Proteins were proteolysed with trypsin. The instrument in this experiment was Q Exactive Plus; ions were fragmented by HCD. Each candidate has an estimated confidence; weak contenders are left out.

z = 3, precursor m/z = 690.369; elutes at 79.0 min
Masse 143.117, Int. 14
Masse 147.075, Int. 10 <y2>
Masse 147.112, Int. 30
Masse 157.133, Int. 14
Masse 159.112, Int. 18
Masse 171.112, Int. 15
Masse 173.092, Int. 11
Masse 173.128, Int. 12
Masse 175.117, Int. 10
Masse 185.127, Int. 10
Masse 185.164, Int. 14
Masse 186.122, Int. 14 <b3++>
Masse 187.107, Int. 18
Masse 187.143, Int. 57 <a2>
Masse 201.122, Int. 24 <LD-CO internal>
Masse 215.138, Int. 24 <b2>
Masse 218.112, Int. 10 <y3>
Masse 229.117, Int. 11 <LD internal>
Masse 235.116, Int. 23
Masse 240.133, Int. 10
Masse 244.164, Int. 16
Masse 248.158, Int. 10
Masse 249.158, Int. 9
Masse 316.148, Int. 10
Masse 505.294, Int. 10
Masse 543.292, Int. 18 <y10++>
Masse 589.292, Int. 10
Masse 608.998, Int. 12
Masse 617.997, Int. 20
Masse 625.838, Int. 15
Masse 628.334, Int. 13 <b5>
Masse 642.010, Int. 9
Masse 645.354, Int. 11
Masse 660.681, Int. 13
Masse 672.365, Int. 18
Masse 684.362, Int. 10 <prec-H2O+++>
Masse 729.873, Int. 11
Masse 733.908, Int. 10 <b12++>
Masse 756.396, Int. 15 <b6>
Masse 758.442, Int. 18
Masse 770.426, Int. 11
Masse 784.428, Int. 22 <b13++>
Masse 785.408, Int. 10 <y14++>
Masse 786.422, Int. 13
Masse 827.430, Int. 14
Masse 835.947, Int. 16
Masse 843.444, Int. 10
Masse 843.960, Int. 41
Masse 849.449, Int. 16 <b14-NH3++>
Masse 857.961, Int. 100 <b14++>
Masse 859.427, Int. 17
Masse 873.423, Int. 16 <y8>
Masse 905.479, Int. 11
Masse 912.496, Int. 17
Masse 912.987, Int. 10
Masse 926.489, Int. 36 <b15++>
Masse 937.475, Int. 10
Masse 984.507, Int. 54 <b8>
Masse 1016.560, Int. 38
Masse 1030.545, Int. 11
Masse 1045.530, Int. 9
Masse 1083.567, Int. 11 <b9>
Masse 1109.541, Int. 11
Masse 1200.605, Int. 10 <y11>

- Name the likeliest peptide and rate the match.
  1) LTREQQLDVLNRTFHAGA (0.99)

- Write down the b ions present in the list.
  b2, b3, b5, b6, b8, b9, b12, b13, b14 and b15.

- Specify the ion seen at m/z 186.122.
  m/z: 186.122 | Ion: b3++ | Description: the first 3 residues (LTR), charge 2+

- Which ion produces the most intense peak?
  m/z 857.961 represents b14++, namely the first 14 residues (LTREQQLDVLNRTF), charge 2+.

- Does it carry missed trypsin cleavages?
  2 altogether: after R3 and R12.